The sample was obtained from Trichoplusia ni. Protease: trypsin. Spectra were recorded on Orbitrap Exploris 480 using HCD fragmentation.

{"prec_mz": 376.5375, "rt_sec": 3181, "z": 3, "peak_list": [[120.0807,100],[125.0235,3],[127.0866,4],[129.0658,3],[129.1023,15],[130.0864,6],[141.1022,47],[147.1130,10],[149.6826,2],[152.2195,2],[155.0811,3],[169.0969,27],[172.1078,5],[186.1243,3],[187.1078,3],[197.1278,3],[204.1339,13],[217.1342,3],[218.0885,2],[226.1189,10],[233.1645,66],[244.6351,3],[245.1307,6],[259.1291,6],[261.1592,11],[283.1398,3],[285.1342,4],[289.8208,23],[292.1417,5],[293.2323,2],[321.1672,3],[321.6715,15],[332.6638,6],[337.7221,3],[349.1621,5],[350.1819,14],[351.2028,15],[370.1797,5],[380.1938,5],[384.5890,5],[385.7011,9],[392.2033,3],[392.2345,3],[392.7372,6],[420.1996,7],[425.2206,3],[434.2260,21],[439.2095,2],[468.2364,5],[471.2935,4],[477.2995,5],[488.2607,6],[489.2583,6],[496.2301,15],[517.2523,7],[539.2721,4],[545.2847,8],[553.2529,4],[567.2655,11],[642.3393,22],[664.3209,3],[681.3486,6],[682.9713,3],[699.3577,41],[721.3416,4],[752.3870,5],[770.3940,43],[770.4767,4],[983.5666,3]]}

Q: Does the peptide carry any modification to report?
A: No.

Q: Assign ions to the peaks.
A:
- y1, 147.1130
- y2, 204.1339
- y3, 351.2028
- y4, 488.2607
- y4++, 244.6351
- y5, 545.2847
- y6, 642.3393
- y6++, 321.6715
- y7, 699.3577
- y7++, 350.1819
- y8, 770.3940
- y8++, 385.7011
- y9++, 434.2260
- y9+++, 289.8208
- b2, 261.1592
- y1-H2O, 129.1023
- y1-NH3, 130.0864
- y2-H2O, 186.1243
- y2-NH3, 187.1078
- a2, 233.1645
- GP-CO internal, 127.0866
- AG internal, 129.0658
- PA-CO internal, 141.1022
- GP internal, 155.0811
- PA internal, 169.0969
- FP-CO internal, 217.1342
- PAG internal, 226.1189
- FP internal, 245.1307
- AGPG internal, 283.1398
- HF internal, 285.1342
- PGH internal, 292.1417
- GPGH internal, 349.1621
- PAGPG internal, 380.1938
- PGHF internal, 439.2095
- PGHFG internal, 496.2301
- PAGPGH internal, 517.2523
- imm. F, 120.0807

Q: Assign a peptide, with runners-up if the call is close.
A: IFPAGPGHFGK
Estimated confidence: confident